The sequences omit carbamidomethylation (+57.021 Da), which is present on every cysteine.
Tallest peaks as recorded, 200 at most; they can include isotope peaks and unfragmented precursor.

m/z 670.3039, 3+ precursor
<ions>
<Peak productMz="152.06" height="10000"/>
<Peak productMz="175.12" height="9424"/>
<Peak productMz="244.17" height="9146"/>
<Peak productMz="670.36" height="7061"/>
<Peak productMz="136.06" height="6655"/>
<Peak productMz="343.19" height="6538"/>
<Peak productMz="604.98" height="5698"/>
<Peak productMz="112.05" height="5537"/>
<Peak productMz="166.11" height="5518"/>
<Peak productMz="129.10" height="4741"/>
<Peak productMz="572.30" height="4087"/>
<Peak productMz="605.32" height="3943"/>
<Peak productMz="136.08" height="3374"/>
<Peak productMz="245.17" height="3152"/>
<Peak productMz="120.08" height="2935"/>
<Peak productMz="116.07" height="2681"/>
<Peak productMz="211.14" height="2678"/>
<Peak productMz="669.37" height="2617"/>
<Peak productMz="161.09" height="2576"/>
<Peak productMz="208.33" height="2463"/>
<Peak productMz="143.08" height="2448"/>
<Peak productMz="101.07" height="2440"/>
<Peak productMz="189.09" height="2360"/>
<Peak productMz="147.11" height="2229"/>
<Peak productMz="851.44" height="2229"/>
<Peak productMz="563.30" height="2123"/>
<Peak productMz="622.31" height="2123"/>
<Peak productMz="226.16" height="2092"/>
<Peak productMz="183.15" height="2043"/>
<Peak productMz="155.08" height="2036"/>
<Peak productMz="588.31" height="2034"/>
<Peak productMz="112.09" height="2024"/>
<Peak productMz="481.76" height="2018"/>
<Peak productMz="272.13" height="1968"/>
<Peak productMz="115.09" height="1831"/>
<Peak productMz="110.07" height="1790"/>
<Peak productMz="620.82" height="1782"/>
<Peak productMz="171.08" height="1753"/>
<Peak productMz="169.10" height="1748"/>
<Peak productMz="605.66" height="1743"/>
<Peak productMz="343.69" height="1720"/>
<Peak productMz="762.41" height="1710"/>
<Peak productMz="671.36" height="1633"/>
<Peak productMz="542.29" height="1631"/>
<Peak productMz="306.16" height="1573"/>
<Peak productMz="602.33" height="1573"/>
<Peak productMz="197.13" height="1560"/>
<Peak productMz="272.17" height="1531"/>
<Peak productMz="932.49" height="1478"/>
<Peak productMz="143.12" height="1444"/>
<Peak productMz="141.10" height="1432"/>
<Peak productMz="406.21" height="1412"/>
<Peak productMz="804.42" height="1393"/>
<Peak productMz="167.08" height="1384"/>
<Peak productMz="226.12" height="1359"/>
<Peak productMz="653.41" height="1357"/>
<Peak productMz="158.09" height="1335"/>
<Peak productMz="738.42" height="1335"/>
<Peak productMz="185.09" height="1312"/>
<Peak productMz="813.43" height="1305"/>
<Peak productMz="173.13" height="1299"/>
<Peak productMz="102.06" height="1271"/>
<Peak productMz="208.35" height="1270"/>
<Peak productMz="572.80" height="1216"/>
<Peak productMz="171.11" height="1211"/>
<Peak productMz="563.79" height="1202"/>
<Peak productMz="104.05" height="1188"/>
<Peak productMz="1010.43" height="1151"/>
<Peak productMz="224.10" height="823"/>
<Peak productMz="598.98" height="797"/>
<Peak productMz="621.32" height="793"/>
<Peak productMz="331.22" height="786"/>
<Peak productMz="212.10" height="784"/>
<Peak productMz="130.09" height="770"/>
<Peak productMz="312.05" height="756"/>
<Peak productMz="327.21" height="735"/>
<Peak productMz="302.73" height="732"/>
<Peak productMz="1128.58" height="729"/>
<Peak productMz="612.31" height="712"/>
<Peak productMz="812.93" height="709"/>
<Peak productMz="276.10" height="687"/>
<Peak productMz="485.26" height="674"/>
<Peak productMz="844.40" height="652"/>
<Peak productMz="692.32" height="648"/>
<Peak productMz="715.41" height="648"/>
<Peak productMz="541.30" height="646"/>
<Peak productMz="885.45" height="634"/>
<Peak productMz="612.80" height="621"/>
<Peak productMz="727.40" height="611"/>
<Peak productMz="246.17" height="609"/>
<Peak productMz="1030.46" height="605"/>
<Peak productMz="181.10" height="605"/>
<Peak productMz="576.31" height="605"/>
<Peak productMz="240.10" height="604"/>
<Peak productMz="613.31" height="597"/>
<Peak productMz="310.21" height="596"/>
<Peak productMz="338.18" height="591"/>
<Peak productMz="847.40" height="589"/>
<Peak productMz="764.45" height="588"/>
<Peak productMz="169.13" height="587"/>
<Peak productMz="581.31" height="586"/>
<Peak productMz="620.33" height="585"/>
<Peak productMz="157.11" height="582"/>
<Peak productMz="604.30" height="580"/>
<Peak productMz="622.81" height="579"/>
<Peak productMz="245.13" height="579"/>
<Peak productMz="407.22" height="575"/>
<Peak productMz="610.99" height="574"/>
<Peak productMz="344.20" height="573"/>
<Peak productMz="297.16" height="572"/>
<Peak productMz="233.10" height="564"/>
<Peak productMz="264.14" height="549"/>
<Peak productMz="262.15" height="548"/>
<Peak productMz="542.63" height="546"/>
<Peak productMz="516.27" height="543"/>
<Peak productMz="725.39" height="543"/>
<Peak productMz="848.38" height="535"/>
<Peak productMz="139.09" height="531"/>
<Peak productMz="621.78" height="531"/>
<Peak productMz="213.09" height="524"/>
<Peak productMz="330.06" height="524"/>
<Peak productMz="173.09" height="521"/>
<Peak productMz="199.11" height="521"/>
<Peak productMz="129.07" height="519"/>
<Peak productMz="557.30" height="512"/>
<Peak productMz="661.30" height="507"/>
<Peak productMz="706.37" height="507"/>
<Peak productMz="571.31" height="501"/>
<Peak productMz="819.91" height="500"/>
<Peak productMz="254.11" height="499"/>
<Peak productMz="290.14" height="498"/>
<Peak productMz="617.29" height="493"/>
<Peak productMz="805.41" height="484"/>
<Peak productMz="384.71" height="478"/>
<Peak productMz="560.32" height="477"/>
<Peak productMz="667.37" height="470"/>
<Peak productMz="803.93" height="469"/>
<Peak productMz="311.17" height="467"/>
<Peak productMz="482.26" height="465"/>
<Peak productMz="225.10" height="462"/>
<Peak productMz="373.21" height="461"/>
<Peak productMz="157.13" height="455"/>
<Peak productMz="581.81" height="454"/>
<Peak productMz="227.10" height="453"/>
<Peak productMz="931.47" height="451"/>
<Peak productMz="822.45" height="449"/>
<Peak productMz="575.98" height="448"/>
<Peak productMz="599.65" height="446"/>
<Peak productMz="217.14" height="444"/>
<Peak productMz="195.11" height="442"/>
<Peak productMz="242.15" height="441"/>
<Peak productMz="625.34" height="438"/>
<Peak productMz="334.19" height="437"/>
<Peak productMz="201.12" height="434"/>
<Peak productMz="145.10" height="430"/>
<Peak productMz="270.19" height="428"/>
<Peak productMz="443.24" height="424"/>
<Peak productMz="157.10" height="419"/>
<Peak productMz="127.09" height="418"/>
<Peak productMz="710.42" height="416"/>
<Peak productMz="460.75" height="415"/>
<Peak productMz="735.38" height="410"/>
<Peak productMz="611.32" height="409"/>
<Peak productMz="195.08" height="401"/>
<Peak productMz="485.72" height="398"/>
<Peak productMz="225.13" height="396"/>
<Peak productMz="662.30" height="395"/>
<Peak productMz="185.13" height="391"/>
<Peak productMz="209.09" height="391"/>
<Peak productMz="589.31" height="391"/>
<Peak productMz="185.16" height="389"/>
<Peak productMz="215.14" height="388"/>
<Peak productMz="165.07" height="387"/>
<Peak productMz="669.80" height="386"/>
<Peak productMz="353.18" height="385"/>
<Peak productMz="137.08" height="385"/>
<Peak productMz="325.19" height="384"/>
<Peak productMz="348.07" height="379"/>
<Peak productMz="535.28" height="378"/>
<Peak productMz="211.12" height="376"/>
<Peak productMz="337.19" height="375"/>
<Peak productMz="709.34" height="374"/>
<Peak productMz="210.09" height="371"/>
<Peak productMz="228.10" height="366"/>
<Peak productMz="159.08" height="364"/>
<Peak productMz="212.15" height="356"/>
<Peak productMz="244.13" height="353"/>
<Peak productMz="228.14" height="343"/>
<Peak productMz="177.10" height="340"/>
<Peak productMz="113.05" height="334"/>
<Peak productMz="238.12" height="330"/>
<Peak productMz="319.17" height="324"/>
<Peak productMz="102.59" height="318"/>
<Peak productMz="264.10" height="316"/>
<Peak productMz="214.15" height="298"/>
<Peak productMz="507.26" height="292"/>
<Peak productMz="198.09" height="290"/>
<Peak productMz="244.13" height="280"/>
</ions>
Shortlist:
  KVRCEICTDEKTFS(ph)R [55%]
  KVRCEICTDEKT(ph)FSR [40%]
The peaks do not settle the modification site.
Fragment assignments for the leading candidate: 175.12 -> y1, 847.40 -> y6, 481.76 -> y7^2, 813.43 -> y12^2, 158.09 -> y1-17, 244.17 -> y2-98, 563.30 -> y9-98^2, 211.14 -> b2-17, 572.80 -> b9-18^2, 101.07 -> a1, 120.08 -> F immonium

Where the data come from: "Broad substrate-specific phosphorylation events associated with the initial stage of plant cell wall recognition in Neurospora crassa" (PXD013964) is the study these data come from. The sample derives from Neurospora crassa. Sample conditions: strain: FGSC 2489; genotype: wild type; medium: Vogel's salts, pre-grown on 2% sucrose; treatment: D-galacturonic acid + L-rhamnose; dose: 1 mM each; time: 2 minute; extract: IMAC phosphopeptide enrichment. Measured on Q Exactive. The fragment scans are low resolution (about ±0.5 m/z).